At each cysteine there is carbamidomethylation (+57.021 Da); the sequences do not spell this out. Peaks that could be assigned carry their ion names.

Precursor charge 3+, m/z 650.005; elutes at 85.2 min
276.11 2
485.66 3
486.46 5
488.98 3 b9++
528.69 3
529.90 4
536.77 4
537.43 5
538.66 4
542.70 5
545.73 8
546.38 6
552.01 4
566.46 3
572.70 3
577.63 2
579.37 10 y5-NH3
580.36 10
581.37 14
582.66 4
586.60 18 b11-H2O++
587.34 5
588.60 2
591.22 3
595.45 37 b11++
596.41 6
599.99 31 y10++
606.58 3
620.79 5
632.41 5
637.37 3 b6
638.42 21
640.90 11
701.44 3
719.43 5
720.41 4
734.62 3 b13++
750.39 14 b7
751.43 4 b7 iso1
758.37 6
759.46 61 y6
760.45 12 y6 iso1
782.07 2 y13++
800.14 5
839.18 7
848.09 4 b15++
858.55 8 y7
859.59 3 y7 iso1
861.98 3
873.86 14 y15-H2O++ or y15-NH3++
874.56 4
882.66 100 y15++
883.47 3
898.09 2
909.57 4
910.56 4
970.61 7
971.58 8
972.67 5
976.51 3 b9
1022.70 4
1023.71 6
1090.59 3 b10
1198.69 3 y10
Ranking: {"ALSNNHIPENVYDNLVK[Label:13C(6)15N(2)]": "99%"}
Calculated monoisotopic mass: 1946.9941 Da
Matched intensity: 59%
Bonds covered: 9 of 16
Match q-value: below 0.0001
Protein match: Oligopeptidase F (NWMN_0870, A0A0H3KBV6)
Species: Staphylococcus aureus
Neutral mass: 1946.993 Da
Residues whose order the peaks leave open: A1-L2, S3-N4, N5-H6, P8-E9, Y12-D13, N14-L15, V16-K17

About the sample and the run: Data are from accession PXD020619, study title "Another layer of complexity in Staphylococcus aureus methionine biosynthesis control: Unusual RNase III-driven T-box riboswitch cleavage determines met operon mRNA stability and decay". The sample was obtained from Staphylococcus aureus subsp. aureus str. Newman. Enzyme used for proteolysis: trypsin. For these spectra the fragmentation method was CID. Fragments were measured at unit resolution, so match them within 0.5 m/z.